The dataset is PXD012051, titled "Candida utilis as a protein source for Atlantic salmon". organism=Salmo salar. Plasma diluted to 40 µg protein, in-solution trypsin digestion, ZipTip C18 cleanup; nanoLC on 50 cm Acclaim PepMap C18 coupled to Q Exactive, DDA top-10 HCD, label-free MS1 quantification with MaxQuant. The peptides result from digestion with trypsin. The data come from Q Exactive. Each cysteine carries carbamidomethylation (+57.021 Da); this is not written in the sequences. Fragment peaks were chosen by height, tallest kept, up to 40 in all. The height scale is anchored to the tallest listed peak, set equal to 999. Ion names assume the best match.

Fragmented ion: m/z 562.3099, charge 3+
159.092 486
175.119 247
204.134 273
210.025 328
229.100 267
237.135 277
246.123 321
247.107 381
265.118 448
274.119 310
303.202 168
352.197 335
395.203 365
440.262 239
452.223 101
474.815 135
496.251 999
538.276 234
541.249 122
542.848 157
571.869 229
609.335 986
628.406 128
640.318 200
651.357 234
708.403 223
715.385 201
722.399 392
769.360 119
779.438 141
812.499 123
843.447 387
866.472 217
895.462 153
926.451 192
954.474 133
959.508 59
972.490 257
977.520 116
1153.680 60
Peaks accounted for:
159.092  immonium W
175.119  y1
352.197  b3
395.203  y3
496.251  y4
538.276  b4
609.335  y5
651.357  b5
708.403  y6
722.399  b6
779.438  y7
866.472  y8
959.508  b9-H2O
977.520  b9
Proposed sequence: TIHWLAPSAVITGYR
Certainty: secure
Elemental formula: C79H121N21O20
Matched intensity: 47%
Bonds covered: 11 of 14
Measured neutral mass: 1683.908 Da
Peptide ends: one end was not made by the enzyme